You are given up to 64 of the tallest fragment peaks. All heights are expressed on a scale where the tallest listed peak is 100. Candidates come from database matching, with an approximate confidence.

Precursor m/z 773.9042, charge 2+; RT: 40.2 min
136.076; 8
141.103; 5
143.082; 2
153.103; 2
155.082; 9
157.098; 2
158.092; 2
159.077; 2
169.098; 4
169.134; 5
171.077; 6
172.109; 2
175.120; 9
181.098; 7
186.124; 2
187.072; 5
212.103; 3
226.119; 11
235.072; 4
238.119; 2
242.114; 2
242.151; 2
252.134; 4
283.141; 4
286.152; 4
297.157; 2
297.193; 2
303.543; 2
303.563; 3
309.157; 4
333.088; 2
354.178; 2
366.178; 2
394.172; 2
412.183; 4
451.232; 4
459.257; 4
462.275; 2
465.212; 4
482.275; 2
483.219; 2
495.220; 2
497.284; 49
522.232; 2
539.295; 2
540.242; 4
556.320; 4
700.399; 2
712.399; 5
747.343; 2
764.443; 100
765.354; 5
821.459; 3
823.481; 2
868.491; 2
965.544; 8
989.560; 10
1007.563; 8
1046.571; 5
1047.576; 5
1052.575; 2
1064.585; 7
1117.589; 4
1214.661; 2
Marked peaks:
* 175.120 = y1
* 556.320 = y6
* 1007.563 = y11
* 1064.585 = y12
* 187.072 = b2
* 412.183 = b5
* 483.219 = b6
* 540.242 = b7
* 765.354 = b10
* 158.092 = y1-NH3
* 286.152 = y3-NH3
* 482.275 = y5-NH3
* 539.295 = y6-NH3
* 394.172 = b5-H2O
* 465.212 = b6-H2O
* 522.232 = b7-H2O
* 747.343 = b10-H2O
* 159.077 = a2
Candidates:
1. GEAGPAGPAGP[Oxidation]IGPVGAR (confidence 0.35)
Neutral mass: 1545.794 Da

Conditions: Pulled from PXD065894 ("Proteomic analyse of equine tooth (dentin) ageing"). Taxonomy: Equus caballus. Enzyme: trypsin. MS/MS acquired on Q Exactive HF.